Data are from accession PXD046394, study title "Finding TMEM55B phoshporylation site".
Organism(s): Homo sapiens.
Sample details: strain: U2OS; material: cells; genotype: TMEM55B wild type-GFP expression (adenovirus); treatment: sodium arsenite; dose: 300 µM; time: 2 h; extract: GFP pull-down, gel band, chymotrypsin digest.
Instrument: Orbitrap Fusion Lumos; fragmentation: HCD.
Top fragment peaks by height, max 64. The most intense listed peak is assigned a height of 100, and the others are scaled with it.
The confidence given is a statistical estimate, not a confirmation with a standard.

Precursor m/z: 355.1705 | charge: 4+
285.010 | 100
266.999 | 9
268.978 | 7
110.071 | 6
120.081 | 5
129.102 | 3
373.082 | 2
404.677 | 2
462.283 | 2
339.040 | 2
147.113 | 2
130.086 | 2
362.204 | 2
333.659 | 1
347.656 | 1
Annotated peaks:
immonium H 110.07
immonium F 120.08
y1-H2O 129.10
y1-NH3 130.09
y1 147.11
b6²⁺ 347.66
y3 362.20
b7²⁺ 404.68
Peptide call: GTHNFHNFTSQK (90%)
Modified residues: none; Elemental formula: C62H88N20O19; Calculated mass: 1416.6535 Da; Error: -0.4 ppm; Explained intensity: 15%; Order taken from the database: G1-H6, F8-T9, S10-Q11